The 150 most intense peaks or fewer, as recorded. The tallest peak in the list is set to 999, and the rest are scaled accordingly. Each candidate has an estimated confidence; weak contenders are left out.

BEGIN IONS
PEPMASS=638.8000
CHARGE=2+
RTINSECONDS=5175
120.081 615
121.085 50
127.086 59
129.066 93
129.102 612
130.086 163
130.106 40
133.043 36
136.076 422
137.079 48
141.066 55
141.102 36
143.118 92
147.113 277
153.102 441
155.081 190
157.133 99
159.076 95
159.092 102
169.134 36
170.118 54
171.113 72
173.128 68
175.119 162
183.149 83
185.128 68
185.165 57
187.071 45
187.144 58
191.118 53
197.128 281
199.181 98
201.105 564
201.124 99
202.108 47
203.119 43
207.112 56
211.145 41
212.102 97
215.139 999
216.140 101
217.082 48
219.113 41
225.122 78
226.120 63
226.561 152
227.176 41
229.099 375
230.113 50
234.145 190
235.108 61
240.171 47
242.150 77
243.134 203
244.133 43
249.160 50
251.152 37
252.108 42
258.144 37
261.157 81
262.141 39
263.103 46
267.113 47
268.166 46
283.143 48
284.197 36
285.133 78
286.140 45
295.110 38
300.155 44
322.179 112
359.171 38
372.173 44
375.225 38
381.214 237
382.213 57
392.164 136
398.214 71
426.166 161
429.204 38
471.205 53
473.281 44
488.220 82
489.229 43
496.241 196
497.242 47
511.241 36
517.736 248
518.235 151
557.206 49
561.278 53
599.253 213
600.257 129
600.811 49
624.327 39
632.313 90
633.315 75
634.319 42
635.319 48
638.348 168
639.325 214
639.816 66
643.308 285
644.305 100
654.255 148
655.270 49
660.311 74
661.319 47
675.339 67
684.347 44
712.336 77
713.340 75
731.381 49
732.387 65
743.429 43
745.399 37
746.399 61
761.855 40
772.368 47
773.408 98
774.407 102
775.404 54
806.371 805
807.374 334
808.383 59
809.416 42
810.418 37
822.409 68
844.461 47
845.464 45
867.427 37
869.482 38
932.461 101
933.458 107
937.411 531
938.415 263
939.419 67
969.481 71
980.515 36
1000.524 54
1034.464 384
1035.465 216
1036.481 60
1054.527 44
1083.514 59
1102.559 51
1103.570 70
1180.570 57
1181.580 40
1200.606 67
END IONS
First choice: ELPMYFDFSK
Certainty: confident
Not ruled out: none in contention
Mods: none; Formula: C61H85N11O17S; Precursor mass error: +0.7 ppm; Intensity explained: 55%; Backbone bonds with an ion: 8 of 9; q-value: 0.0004; Protein: DUF3352 domain-containing protein (Ferpe_0476, H9UAS2); Organism: Fervidobacterium pennivorans; Stretches of unproven order: E1-L2
Peak assignments: 120.081 imm(F), 121.085 imm(F) iso1, 129.102 y1-H2O, 130.086 y1-NH3, 130.106 y1-H2O iso1, 136.076 imm(Y), 137.079 imm(Y) iso1, 147.113 y1, 183.149 int(LP-CO), 201.105 int(PM-CO), 202.108 int(PM-CO) iso1, 207.112 int(FS-CO), 211.145 int(LP), 215.139 a2, 216.140 a2 iso1, 225.122 b2-H2O, 229.099 int(PM), 234.145 y2, 235.108 int(FS), 243.134 b2, 263.103 int(FD), 295.110 int(MY), 322.179 b3-H2O, 381.214 y3, 392.164 int(PMY), 426.166 int(YFD), 496.241 y4, 497.242 y4 iso1, 517.736 y8(2+), 518.235 y8(2+) iso1, 557.206 int(MYFD), 643.308 y5, 654.255 int(PMYFD), 806.371 y6, 807.374 y6 iso1, 808.383 y6 iso2, 937.411 y7, 938.415 y7 iso1, 939.419 y7 iso2, 1034.464 y8, 1035.465 y8 iso1
Further peaks fit a co-eluting peptide: HFDAQIPGIGELEELDK, charge 3, m/z 637.65; its peaks: 262.141 y2, 285.133 b2, 375.225 y3, 599.253 b5, 712.336 b6, 932.461 y8, 1102.559 y10

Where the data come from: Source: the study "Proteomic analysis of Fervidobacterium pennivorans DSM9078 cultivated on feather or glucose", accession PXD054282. Material from Fervidobacterium pennivorans DSM 9078 was analysed. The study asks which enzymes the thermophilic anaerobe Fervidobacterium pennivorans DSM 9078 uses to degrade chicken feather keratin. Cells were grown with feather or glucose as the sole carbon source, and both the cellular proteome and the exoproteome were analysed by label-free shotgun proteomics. Recorded for this sample: strain: DSM 9078; genome: CP003260. Peptides were generated by digestion with trypsin. Instrument for these spectra: Orbitrap Exploris 480.